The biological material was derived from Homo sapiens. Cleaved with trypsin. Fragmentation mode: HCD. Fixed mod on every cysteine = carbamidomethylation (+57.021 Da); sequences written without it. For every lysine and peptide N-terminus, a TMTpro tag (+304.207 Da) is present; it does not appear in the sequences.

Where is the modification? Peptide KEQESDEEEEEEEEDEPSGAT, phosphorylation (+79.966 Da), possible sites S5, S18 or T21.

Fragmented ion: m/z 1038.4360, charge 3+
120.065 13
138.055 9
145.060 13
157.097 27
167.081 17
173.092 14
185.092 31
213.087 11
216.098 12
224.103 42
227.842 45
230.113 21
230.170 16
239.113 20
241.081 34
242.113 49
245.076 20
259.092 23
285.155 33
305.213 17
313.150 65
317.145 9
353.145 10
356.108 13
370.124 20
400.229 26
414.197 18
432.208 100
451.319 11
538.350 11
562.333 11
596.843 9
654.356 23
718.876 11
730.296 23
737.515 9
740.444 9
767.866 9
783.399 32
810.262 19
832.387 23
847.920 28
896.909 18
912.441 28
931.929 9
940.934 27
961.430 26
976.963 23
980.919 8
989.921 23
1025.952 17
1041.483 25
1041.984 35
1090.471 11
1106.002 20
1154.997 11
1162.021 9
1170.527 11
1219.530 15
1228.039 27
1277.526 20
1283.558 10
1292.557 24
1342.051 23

The location is S5: KEQES[Phospho]DEEEEEEEEDEPSGAT. Placement on S5 fits y5+ at 432.208, b8++ at 832.387 and b10++ at 961.430; placement on S18 does not. The evidence from y5+ at 432.208, b8++ at 832.387 and b10++ at 961.430 fits S5 and not T21.

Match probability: 99%
Fragment matches: y1+ 120.065 | y5+ 432.208 | b1+ 737.515 | b4++ 562.333 | b7++ 767.866 | b8++ 832.387 | b9++ 896.909 | b10++ 961.430 | b11++ 1025.952 | b12++ 1090.471 | b13++ 1154.997 | y2-H2O+ 173.092 | y3-H2O+ 230.113 | y4-H2O+ 317.145 | y5-H2O+ 414.197 | b5-H3PO4++ 596.843 | b6-H3PO4++ 654.356 | b7-H3PO4++ 718.876 | b8-H3PO4++ 783.399 | b9-H3PO4++ 847.920 | b10-H3PO4++ 912.441 | b11-H3PO4++ 976.963 | b12-H3PO4++ 1041.483 | b13-H3PO4++ 1106.002 | b14-H3PO4++ 1170.527 | b15-H3PO4++ 1228.039 | b16-H3PO4++ 1292.557 | internal SG 145.060 | internal PS-CO 157.097 | internal PS-H2O 167.081 | internal PS 185.092 | internal SGA 216.098 | internal PSG-H2O 224.103 | internal EE-H2O 241.081 | internal PSG 242.113 | internal DE 245.076 | internal EE 259.092 | internal PSGA 313.150 | cleaved tag 305.213 | b12-H3PO4++ M+1 1041.984